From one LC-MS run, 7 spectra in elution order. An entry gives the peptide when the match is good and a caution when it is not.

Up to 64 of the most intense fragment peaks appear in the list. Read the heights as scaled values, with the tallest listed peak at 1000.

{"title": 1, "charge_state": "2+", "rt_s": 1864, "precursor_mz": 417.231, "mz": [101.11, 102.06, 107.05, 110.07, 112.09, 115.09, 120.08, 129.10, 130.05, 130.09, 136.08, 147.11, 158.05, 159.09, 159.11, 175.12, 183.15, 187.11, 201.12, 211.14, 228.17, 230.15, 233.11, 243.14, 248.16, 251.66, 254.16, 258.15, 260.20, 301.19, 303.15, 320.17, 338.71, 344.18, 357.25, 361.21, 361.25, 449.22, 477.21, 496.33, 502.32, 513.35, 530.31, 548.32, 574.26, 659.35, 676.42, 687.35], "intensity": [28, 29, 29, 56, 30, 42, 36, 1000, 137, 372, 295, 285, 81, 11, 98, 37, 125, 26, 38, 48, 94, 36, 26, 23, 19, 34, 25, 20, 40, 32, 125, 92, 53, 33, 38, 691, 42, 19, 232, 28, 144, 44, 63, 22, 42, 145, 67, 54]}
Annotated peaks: 129.10 (y1-H2O); 130.09 (y1-NH3); 147.11 (y1); 477.21 (b4); 659.35 (a6); 687.35 (b6); 574.26 (b5); 260.20 (y2); 357.25 (y3); 230.15 (b2); 344.18 (b6(2+)); 101.11 (a1); 449.22 (a4)
First choice: KTSC[Carbamidomethyl]PIK
Confidence: 90%
Other candidates: none
Modifications: carbamidomethylation on C4; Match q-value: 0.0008; From protein: protein-tyrosine-phosphatase (PTPRB, A0A3Q2GSG1); Protein positions: 1926-1932; Order not fixed by the main ion series: K1-T2, S3-C4

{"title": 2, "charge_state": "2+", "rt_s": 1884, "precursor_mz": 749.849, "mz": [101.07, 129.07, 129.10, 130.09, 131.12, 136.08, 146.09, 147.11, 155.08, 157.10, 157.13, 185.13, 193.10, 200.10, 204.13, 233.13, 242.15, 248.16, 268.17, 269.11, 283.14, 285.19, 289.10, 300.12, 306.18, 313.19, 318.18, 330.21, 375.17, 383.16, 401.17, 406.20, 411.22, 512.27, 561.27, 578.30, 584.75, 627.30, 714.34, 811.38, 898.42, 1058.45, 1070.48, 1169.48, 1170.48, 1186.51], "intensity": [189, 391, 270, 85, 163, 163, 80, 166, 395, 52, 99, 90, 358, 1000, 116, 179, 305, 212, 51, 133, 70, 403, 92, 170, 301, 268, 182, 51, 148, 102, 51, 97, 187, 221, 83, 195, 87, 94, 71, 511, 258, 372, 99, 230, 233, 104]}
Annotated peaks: 200.10 (b3); 811.38 (y7); 285.19 (a4); 129.07 (b2); 1058.45 (y9); 242.15 (internal-LQ); 129.10 (y1-H2O); 313.19 (b4); 898.42 (y8); 1170.48 (y10-NH3 M+1); 1169.48 (y10-NH3); 512.27 (y4); 248.16 (y2); 101.07 (a2); 411.22 (y3); 300.12 (internal-PSD); 147.11 (y1); 136.08 (imm(Y)); 1186.51 (y10); 157.13 (internal-AL-CO); 406.20 (y7(2+)); 627.30 (y5); 289.10 (internal-QC[Carbamidomethyl]); 185.13 (internal-AL); 584.75 (y10-H2O(2+)); 130.09 (y1-NH3); 714.34 (y6); 401.17 (internal-PSDT)
First choice: AGALQC[Carbamidomethyl]SPSDTYTK
Confidence: 99%
Other candidates: none
Modifications: carbamidomethylation on C6; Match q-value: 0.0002; From protein: Talin 1 (TLN1, A0A9L0T6A2); Protein positions: 1934-1947; Order not fixed by the main ion series: A1-G2

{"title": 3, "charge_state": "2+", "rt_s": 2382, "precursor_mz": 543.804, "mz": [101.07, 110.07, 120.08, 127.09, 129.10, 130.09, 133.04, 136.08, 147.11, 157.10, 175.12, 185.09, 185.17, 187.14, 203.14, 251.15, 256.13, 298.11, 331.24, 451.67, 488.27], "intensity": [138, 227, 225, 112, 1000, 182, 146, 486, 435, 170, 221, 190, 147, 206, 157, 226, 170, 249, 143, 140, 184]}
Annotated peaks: -
First choice: no confident match

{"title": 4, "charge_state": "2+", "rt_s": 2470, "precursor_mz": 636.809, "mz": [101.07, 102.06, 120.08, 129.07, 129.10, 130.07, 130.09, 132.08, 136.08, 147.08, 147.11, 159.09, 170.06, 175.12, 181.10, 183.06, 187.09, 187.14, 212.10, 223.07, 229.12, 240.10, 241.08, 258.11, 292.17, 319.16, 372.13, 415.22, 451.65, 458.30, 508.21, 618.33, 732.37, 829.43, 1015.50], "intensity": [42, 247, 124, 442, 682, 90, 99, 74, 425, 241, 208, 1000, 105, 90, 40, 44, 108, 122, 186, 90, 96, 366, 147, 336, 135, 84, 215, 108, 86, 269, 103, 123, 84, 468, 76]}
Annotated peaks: 159.09 (imm(W)); 129.10 (y1-H2O); 829.43 (y7); 240.10 (b2-H2O); 258.11 (b2); 458.30 (y4); 102.06 (a1); 372.13 (internal-PNC[Carbamidomethyl]); 147.11 (y1); 212.10 (internal-PN); 241.08 (b2-NH3); 618.33 (y5); 415.22 (y7(2+)); 130.09 (y1-NH3); 732.37 (y6); 1015.50 (y8); 101.07 (imm(Q))
First choice: EQWPNC[Carbamidomethyl]PTIK
Confidence: 99%
Other candidates: none
Modifications: carbamidomethylation on C6; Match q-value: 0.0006; From protein: Cathepsin B (CTSB, A0A3Q2LB56); Protein positions: 132-141; Order not fixed by the main ion series: E1-Q2, P7-I9

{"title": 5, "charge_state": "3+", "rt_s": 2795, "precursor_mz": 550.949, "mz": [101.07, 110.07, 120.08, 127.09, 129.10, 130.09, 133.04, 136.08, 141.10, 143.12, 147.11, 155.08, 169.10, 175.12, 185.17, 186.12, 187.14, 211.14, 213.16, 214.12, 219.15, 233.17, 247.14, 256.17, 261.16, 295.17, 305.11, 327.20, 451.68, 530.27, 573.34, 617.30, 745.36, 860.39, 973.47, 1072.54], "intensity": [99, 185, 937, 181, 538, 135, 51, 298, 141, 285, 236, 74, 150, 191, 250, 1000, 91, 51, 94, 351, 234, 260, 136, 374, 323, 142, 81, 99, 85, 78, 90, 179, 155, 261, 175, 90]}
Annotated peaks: -
First choice: no reliable match

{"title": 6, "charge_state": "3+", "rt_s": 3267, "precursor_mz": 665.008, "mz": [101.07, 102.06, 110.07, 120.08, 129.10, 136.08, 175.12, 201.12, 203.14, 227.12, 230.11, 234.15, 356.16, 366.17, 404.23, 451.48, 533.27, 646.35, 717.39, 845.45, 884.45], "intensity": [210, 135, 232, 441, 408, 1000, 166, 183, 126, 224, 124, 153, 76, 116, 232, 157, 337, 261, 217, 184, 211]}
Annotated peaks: 136.08 (imm(Y)); 533.27 (y5); 646.35 (y6); 404.23 (y4); 717.39 (y7); 884.45 (b7); 101.07 (imm(Q)); 845.45 (y8); 201.12 (a2); 175.12 (y1); 102.06 (imm(E)); 230.11 (internal-TQ)
First choice: IDERLEQYTQAIETAGR
Confidence: 90%
Other candidates: none
Modifications: none; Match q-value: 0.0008; From protein: Lymphocyte specific protein 1 (LSP1, A0A9L0SA76); Protein positions: 435-451; Order not fixed by the main ion series: I1-Q7, Y8-T9, T14-G16

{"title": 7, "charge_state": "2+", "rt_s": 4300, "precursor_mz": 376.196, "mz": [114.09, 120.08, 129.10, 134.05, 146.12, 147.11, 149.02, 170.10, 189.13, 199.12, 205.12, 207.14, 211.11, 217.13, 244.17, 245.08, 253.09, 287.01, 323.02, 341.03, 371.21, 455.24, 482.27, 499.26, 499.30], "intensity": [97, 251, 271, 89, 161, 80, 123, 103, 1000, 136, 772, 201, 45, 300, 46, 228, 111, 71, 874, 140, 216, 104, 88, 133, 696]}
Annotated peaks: -
First choice: none found

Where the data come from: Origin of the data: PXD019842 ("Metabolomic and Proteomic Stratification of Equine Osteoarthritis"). Sampled organism(s): Equus caballus. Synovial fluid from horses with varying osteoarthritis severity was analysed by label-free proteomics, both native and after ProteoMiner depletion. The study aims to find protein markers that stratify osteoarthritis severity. Sample details: material: synovial fluid; extract: ProteoMiner depleted. The peptides come from proteins digested with trypsin. Mass spectrometer: Q Exactive.